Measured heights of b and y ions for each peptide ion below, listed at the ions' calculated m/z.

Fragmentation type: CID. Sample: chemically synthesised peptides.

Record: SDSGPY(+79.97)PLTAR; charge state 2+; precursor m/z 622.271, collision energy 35
449.215   100 (y_7++) | 521.242   68 (y_9++) | 477.726   53 (y_8++) | 557.341   25 (y_5) | 897.339   23 (b_8) | 954.444   9 (y_8) |
687.202   7 (b_6) | 347.120   6 (b_4) | 800.370   3 (y_6) | 246.156   2 (y_2) | 290.098   2 (b_3) | 578.755   2 (y_10++) |
1041.476   2 (y_9) | 203.066   1 (b_2) | 998.387   1 (b_9) | 1069.424   1 (b_10)

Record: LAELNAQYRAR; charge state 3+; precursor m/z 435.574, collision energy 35
560.797   100 (y_9++) | 596.315   15 (y_10++) | 496.275   10 (y_8++) | 185.128   9 (b_2) | 314.171   2 (b_3) | 382.712   2 (y_6++) |
427.255   1 (b_4)

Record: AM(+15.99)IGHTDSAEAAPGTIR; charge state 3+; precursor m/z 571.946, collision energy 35
543.325   100 (y_5) | 586.256   54 (b_12++) | 550.737   39 (b_11++) | 544.273   28 (y_11++) | 515.219   26 (b_10++) | 272.166   22 (y_5++) |
614.362   15 (y_6) | 685.399   13 (y_7) | 446.272   6 (y_4) | 1171.505   6 (b_12) | 450.698   4 (b_9++) | 307.685   3 (y_6++) |
814.442   3 (y_8) | 900.388   3 (b_9) | 389.185   2 (b_4) | 486.759   2 (y_10++) | 634.782   2 (b_13++) | 748.379   2 (y_15++) |
1029.431   2 (b_10) | 1100.468   2 (b_11) | 263.626   1 (b_5++) | 288.203   1 (y_2) | 742.319   1 (b_7) | 829.351   1 (b_8)

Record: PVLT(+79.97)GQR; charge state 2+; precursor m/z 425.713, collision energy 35
377.186   100 (y_6++) | 654.297   13 (y_5) | 360.199   12 (y_3) | 197.128   10 (b_2) | 310.213   3 (b_3) | 541.213   2 (y_4) |
753.365   2 (y_6) | 175.119   1 (y_1) | 491.227   1 (b_4)

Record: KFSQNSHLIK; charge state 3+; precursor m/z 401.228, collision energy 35
537.291   100 (y_9++) | 528.285   61 (b_9++) | 463.756   56 (y_8++) | 471.743   37 (b_8++) | 510.340   17 (y_4) | 373.281   15 (y_3) |
147.113   12 (y_1) | 415.201   12 (b_7++) | 260.197   10 (y_2) | 130.602   7 (y_2++) | 597.372   7 (y_5) | 711.415   7 (y_6) |
255.674   5 (y_4++) | 299.190   5 (y_5++) | 346.672   5 (b_6++) | 363.203   5 (b_3) | 420.240   5 (y_7++) | 491.261   5 (b_4) |
187.144   2 (y_3++) | 276.171   2 (b_2) | 356.211   2 (y_6++)

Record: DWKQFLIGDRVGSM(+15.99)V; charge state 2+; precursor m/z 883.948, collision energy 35
826.435   100 (y_14++) | 836.393   70 (y_8) | 825.409   46 (b_14++) | 733.395   38 (y_13++) | 949.477   34 (y_9) | 751.891   24 (b_13++) |
664.345   23 (y_6) | 818.420   22 (b_6) | 1209.630   22 (y_11) | 1062.561   19 (y_10) | 630.330   18 (b_10++) | 1358.722   16 (b_11) |
931.504   15 (b_7) | 669.348   14 (y_12++) | 352.154   12 (y_3) | 1259.653   12 (b_10) | 779.372   11 (y_7) | 1337.688   11 (y_12) |
558.267   9 (b_4) | 1103.552   9 (b_9) | 988.525   8 (b_8) | 494.766   7 (b_8++) | 508.244   7 (y_5) | 705.336   7 (b_5) |
552.280   5 (b_9++) | 679.864   5 (b_11++) | 708.375   4 (b_12++) | 1415.743   4 (b_12) | 409.175   3 (y_4) | 430.208   3 (b_3) |
605.318   3 (y_11++) | 1502.775   3 (b_13) | 466.255   1 (b_7++) | 475.242   1 (y_9++)

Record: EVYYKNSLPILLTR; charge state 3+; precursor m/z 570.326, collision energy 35
356.739   100 (y_6++) | 712.472   88 (y_6) | 499.253   19 (b_8++) | 997.499   17 (b_8) | 740.930   15 (y_12++) | 502.335   14 (y_4) |
389.251   11 (y_3) | 660.864   8 (b_11++) | 615.419   5 (y_5) | 276.167   4 (y_2) | 604.322   3 (b_10++) | 717.406   3 (b_12++) |
884.415   3 (b_7) | 547.779   2 (b_9++) | 555.245   2 (b_4) | 659.398   2 (y_11++) | 767.929   2 (b_13++) | 229.118   1 (b_2) |
413.281   1 (y_7++)

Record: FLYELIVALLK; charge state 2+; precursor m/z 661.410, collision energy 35
1061.661   100 (y_9) | 1062.623   72 (b_9) | 444.318   59 (y_4) | 543.386   53 (y_5) | 261.160   45 (b_2) | 373.281   32 (y_3) |
260.197   30 (y_2) | 878.502   30 (b_7) | 769.555   28 (y_7) | 553.266   27 (b_4) | 424.223   22 (b_3) | 949.539   19 (b_8) |
656.471   18 (y_6) | 779.434   18 (b_6) | 587.876   17 (y_10++) | 898.597   16 (y_8) | 272.197   9 (y_5++) | 328.739   8 (y_6++) |
1175.708   8 (b_10) | 385.281   7 (y_7++) | 449.802   6 (y_8++) | 666.350   2 (b_5)

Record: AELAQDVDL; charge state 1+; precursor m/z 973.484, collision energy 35
727.362   100 (b_7) | 842.389   82 (b_8) | 628.294   20 (b_6) | 773.404   14 (y_7) | 589.283   13 (y_5) | 513.267   12 (b_5) |
660.320   12 (y_6) | 385.208   6 (b_4) | 314.171   5 (b_3) | 902.447   1 (y_8)

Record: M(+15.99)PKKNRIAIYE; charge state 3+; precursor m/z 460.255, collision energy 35
616.353   100 (b_10++) | 534.821   56 (b_9++) | 311.124   23 (y_2) | 148.060   14 (y_1) | 439.740   11 (y_7++) | 478.279   10 (b_8++) |
608.329   10 (y_5) | 424.208   9 (y_3) | 442.760   6 (b_7++) | 386.218   5 (b_6++) | 567.835   5 (y_9++) | 245.095   4 (b_2) |
373.190   4 (b_3) | 495.245   2 (y_4) | 615.328   2 (b_5) | 771.429   2 (b_6)

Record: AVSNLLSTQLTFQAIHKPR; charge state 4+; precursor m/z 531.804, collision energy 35
652.034   100 (y_17+++) | 763.926   12 (y_13++) | 605.856   11 (y_10++) | 509.619   8 (y_13+++) | 547.314   8 (y_14+++) | 549.314   8 (y_9++) |
820.468   7 (y_14++) | 480.609   4 (y_12+++) | 485.272   4 (b_5) | 498.791   4 (y_8++) | 669.886   4 (y_11++) | 877.010   4 (y_15++) |
171.113   3 (b_2) | 585.009   3 (y_15+++) | 623.023   3 (y_16+++) | 685.388   3 (b_7) | 598.356   2 (b_6) | 720.410   2 (y_12++) |
366.545   1 (y_9+++) | 404.240   1 (y_10+++) | 446.926   1 (y_11+++) | 914.494   1 (b_9)